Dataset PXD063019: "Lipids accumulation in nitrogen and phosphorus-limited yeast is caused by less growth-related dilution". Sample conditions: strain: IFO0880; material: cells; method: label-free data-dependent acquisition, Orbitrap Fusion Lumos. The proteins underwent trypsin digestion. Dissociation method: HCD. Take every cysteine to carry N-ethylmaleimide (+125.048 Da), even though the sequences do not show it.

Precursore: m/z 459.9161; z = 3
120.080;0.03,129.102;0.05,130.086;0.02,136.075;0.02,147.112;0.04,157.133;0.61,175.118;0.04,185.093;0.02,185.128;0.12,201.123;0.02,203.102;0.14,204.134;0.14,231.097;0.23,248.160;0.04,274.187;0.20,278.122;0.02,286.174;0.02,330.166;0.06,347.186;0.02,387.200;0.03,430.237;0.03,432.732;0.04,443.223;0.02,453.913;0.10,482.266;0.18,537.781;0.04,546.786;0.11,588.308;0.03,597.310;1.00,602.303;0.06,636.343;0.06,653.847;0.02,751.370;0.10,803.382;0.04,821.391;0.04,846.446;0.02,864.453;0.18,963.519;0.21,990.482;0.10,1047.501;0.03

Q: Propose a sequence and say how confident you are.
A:
- AITEVLDRFEGK, 99%

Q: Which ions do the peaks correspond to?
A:
imm. F 120.080
y1-H2O 129.102
y1-NH3 130.086
y1 147.112
a2 157.133
b2 185.128
int TE-CO 203.102
y2 204.134
int TE 231.097
b3 286.174
int TEV 330.166
y7++ 432.732
parent-H2O+++ 453.913
y8++ 482.266
y9-H2O++ 537.781
y9++ 546.786
y10-H2O++ 588.308
y10++ 597.310
y5 636.343
y11++ 653.847
y6 751.370
y7-H2O 846.446
y7 864.453
y8 963.519

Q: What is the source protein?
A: DNA ligase (RHTO0S_22e01618g, A0A061BGB5, Rhodotorula toruloides), residues 503 to 514; number of other genes with the same peptide: 1.

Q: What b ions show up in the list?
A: b2 and b3.